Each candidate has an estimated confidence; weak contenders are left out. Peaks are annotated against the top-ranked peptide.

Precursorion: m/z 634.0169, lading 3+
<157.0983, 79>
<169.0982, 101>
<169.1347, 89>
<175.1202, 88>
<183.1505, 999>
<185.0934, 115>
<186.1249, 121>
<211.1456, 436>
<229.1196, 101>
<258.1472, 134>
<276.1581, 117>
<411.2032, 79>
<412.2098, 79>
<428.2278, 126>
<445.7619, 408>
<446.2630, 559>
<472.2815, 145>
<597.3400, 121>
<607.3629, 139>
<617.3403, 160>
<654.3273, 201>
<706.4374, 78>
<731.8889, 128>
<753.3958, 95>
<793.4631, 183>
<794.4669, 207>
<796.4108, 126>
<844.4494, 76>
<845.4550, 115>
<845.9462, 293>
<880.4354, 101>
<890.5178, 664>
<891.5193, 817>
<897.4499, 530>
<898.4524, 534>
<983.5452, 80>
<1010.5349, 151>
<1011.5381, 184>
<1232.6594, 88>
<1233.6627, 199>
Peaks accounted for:
y4+: 607.3629
y5+: 706.4374
y6+: 793.4631
y7+: 890.5178
y7++: 445.7619
b2+: 186.1249
b4+: 428.2278
b6+: 654.3273
b7+: 753.3958
b9+: 897.4499
b10+: 1010.5349
b2-NH3+: 169.0982
b4-NH3+: 411.2032
int SGI: 258.1472
int PSVK[+57.0215]Q: 597.3400
b9+ M+1: 898.4524
b10+ M+1: 1011.5381
Top candidate: KGQNPEVSGIPSVK[+57.0215]QFK (prob. 70%)

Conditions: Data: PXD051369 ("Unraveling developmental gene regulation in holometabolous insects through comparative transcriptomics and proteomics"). The sample is from Bombyx mori. Recorded for this sample: material: whole animal; time: egg, freshly laid (white); stage: egg. Digestion enzyme: trypsin. Peptides were fragmented with HCD and the spectra were recorded on Orbitrap Exploris 480.